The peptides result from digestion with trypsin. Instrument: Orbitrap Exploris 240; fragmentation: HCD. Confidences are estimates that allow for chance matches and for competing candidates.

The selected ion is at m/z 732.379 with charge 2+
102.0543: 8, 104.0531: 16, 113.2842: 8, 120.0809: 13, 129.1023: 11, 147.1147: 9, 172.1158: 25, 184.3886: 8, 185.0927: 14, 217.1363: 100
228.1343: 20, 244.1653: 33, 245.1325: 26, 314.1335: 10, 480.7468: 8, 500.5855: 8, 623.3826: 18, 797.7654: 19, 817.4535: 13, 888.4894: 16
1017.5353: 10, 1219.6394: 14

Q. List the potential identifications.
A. MITTEAMVTELPK
Match probability: 0.99
Next best: none found

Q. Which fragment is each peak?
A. a2 (217.1363); y2 (244.1653); b2 (245.1325); Imm-M (104.0531); y8 (888.4894); y11 (1219.6394); y7 (817.4535); y1-H2O (129.1023); y9 (1017.5353); y1 (147.1147); Imm-E (102.0543)

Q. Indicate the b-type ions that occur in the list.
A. b2.

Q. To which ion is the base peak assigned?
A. The peak at m/z 217.1363 is a2: the first 2 residues (MI), charge 1+, minus CO.